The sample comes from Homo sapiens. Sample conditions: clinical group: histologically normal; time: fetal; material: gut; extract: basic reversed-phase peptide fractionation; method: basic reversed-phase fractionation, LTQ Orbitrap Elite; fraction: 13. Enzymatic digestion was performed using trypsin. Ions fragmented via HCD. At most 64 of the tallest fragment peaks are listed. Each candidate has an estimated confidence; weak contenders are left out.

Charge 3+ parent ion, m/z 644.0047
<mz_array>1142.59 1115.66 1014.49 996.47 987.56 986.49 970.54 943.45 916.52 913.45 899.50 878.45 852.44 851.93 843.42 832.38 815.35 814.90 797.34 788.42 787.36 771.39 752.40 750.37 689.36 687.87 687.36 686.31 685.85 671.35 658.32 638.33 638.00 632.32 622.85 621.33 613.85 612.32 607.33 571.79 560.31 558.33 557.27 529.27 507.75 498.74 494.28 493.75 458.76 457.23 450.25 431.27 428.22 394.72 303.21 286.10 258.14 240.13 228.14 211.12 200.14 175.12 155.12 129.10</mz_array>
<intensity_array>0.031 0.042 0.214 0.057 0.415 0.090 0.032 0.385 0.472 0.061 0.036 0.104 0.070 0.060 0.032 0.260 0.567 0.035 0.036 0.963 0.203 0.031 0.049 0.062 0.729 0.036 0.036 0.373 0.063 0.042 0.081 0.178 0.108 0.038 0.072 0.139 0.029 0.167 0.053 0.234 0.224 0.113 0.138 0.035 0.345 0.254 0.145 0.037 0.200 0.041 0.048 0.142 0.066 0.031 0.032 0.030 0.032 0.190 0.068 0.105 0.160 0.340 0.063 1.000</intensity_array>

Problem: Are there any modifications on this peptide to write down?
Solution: No reportable modification.

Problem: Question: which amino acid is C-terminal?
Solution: Arginine (R).

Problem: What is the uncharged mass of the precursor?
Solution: The m/z less the proton mass (1.00728), all multiplied by 3, is 1928.992 Da.

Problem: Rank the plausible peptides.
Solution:
* ARAEEEEKAKVEEQKR	confident, 99%

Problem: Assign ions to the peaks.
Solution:
* 175.12 = y1
* 303.21 = y2
* 431.27 = y3
* 560.31 = y4
* 689.36 = y5
* 788.42 = y6
* 394.72 = y6²⁺
* 916.52 = y7
* 458.76 = y7²⁺
* 987.56 = y8
* 494.28 = y8²⁺
* 1115.66 = y9
* 558.33 = y9²⁺
* 622.85 = y10²⁺
* 851.93 = y14²⁺
* 228.14 = b2
* 428.22 = b4
* 557.27 = b5
* 686.31 = b6
* 815.35 = b7
* 943.45 = b8
* 1014.49 = b9
* 507.75 = b9²⁺
* 1142.59 = b10
* 571.79 = b10²⁺
* 621.33 = b11²⁺
* 685.85 = b12²⁺
* 750.37 = b13²⁺
* 878.45 = b15²⁺
* 671.35 = y5-H2O
* 771.39 = y6-NH3
* 899.50 = y7-NH3
* 450.25 = y7-NH3²⁺
* 970.54 = y8-NH3
* 613.85 = y10-H2O²⁺
* 843.42 = y14-NH3²⁺
* 211.12 = b2-NH3
* 797.34 = b7-H2O
* 996.47 = b9-H2O
* 498.74 = b9-H2O²⁺
* 612.32 = b11-H2O²⁺
* 529.27 = a5
* 658.32 = a6
* 787.36 = a7
* 986.49 = a9
* 638.00 = prec-H2O³⁺
* 638.33 = prec-NH3³⁺
* 200.14 = internal KA
* 240.13 = internal EK-H2O
* 258.14 = internal EK
* 852.44 = y14²⁺ iso1

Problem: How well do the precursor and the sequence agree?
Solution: theoretical_mz=644.0045; error=+0.4 ppm.

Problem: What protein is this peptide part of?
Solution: Caldesmon (CALD1, Q05682), residues 373 to 388.

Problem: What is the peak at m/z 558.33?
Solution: You are looking at y9²⁺ at m/z 558.33, which corresponds to the last 9 residues (KAKVEEQKR), charge 2+.

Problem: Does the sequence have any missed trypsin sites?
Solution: The peptide has 4, after R2, K8, K10 and K15.